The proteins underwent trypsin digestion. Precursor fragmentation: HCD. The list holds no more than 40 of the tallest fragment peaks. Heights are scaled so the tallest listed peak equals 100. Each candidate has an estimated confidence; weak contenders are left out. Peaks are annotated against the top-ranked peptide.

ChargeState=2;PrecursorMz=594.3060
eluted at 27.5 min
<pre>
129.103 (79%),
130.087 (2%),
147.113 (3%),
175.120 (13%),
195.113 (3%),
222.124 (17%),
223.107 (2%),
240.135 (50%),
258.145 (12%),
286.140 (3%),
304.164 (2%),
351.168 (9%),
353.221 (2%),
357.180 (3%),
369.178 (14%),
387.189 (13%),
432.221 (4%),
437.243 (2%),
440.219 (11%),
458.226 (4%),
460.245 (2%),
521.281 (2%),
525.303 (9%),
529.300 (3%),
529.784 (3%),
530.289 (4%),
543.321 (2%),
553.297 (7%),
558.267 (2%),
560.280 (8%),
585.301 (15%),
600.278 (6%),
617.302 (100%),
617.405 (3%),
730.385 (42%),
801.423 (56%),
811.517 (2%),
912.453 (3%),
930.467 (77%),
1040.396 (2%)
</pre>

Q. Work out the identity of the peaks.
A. 175.120: y1; 240.135: b2-H2O; 258.145: b2; 304.164: y2; 357.180: y6-NH3++; 369.178: b3-H2O; 387.189: b3; 432.221: y3; 440.219: b4-H2O; 458.226: b4; 529.784: y9++; 530.289: y9++ M+1; 553.297: b5-H2O; 560.280: y4; 585.301: p-H2O++; 600.278: y5-NH3; 617.302: y5; 730.385: y6; 801.423: y7; 912.453: y8-H2O; 930.467: y8

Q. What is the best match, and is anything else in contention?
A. {"EKEALGQQER": "confident"}

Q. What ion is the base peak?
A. What appears at m/z 617.302 is y5, namely the last 5 residues (GQQER), charge 1+.

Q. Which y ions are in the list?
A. y1, y2, y3, y4, y5, y6, y7, y8 and y9.